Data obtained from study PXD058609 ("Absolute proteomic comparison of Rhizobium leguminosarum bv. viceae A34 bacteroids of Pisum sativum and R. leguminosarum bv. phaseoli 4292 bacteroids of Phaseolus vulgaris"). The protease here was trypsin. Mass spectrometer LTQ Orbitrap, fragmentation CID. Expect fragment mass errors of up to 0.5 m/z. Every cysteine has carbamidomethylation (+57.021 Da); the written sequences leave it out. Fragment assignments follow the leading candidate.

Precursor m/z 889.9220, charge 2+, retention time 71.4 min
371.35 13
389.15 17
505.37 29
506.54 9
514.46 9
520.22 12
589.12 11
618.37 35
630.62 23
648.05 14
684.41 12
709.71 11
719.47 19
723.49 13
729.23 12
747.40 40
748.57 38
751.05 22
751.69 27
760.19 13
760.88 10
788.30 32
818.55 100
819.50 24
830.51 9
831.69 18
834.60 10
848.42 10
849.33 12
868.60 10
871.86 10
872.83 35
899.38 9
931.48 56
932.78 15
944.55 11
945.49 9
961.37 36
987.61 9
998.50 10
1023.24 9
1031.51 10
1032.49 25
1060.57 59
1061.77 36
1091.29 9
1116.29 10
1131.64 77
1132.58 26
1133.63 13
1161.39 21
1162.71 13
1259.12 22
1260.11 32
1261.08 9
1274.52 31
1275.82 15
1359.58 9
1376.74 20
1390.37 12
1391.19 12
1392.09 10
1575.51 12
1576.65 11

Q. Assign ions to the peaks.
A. y5 505.37; y6 618.37; y7 747.40; y8 818.55; y9 931.48; y10 1060.57; y11 1131.64; y12^2 630.62; y14^2 760.19; b3 389.15; b4 520.22; b5 648.05; b6 719.47; b7 848.42; b8 961.37; b9 1032.49; b10 1161.39; b11 1274.52; b3-H2O 371.35; b7-H2O 830.51; b8-NH3 944.55; y5 iso1 506.54; y8 iso1 819.50; y10 iso1 1061.77; y11 iso1 1132.58

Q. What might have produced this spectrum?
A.
1. MEQMQAEIAELTAEGK (0.99)

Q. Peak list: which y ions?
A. y5, y6, y7, y8, y9, y10, y11, y12 and y14.

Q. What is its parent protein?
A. Nucleoid-associated protein E0H31_12150 (E0H31_12150, A0A8G2J167, Rhizobium leguminosarum), residues 18 to 33; number of other genes with the same peptide: 1.